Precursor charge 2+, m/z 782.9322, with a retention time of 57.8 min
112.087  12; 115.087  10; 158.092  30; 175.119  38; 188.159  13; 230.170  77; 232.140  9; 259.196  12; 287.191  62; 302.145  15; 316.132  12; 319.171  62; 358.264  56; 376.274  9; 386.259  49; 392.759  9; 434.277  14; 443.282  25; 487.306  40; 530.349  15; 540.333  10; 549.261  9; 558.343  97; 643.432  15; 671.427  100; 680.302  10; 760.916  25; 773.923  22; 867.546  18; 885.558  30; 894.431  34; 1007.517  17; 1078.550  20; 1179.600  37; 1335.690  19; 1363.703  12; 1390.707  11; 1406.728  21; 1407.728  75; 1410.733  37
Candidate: (+229.16)-GVTAIITMTESGR
Reliability: 99%
Modifications: a TMT 6/10/11-plex tag on the N-terminus
Formula: C63[13C]4H118N17[15N]O22S
Monoisotopic mass: 1563.8493 Da
Mass error: +0.3 ppm
Cleavages seen: 10 of 12
Ions assigned: 671.427 = b(5) | 558.343 = b(4) | 230.170 = cleaved tag | 287.191 = b(1) | 319.171 = y(3) | 358.264 = a(2) | 386.259 = b(2) | 487.306 = b(3) | 175.119 = y(1) | 1179.600 = y(11) | 894.431 = y(8) | 158.092 = y(1)-NH3 | 885.558 = b(7) | 773.923 = p-H2O^2+ | 1078.550 = y(10) | 867.546 = b(7)-H2O | 1007.517 = y(9) | 302.145 = y(3)-NH3 | 643.432 = a(5) | 530.349 = a(4) | 259.196 = a(1) | 112.087 = imm(R-NH3) | 680.302 = y(6) | 540.333 = b(4)-H2O | 232.140 = y(2) | 549.261 = y(5)

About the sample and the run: The digestion used trypsin.